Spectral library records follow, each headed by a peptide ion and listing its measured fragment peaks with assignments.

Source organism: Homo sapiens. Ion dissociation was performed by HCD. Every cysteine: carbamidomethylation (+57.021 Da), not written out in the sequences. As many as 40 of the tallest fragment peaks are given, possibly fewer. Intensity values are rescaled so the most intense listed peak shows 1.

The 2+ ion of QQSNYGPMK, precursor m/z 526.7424
101.071; 0.06 a1
110.072; 0.14
128.082; 0.06
129.066; 0.24
129.102; 0.34 y1-H2O
130.086; 0.34 y1-NH3
136.076; 0.12 imm Y
146.093; 0.06
147.113; 0.41 y1
155.081; 0.06 internal-GP
156.076; 0.20
157.097; 0.05
175.119; 0.11
187.072; 0.14
187.108; 0.05
201.123; 0.06
212.103; 0.16
233.095; 0.05
239.114; 0.05 b2-H2O
240.098; 0.25 b2-NH3
278.153; 0.06 y2
294.182; 0.12
328.678; 0.19
341.219; 0.24
361.693; 0.05
375.207; 0.22 y3
377.204; 1.00
400.199; 0.12
432.228; 0.42 y4
476.782; 0.16
509.229; 0.06
517.741; 0.58 prec-H2O^2+
559.295; 0.06
595.289; 0.23 y5
656.345; 0.32
660.273; 0.21 b6-H2O
709.329; 0.06 y6
753.398; 0.55
784.470; 0.05
796.362; 0.42 y7
Reliability: 99%

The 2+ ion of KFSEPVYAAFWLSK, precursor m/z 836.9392
120.081; 0.15 imm F
129.102; 0.83 y1-H2O
147.113; 0.11 y1
159.091; 0.33 imm W
216.134; 0.08 y2-H2O
231.149; 0.12
234.144; 0.46 y2
258.160; 0.11 b2-H2O
276.170; 0.19 b2
346.138; 0.07
347.228; 0.24 y3
360.191; 0.07 internal-PVY
429.212; 0.08
431.229; 0.07 internal-PVYA
464.250; 0.13 a4
474.231; 0.14 b4-H2O
492.245; 0.27 b4
502.266; 0.12 internal-PVYAA
533.308; 0.26 y4
649.333; 0.15 internal-PVYAAF
680.376; 0.20 y5
688.364; 0.08 b6
751.412; 0.17 y6
752.393; 0.06
822.449; 0.19 y7
827.932; 0.09 prec-H2O^2+
828.432; 0.11 prec-NH3^2+
851.428; 0.06 b7
922.461; 0.08 b8
948.497; 0.10
985.513; 0.22 y8
993.501; 0.18 b9
1084.580; 0.08 y9
1140.571; 0.34 b10
1181.634; 1.00 y10
1310.679; 0.15 y11
1326.650; 0.18 b11
1397.709; 0.40 y12
1439.735; 0.11 b12
1544.777; 0.23 y13
Reliability: 99%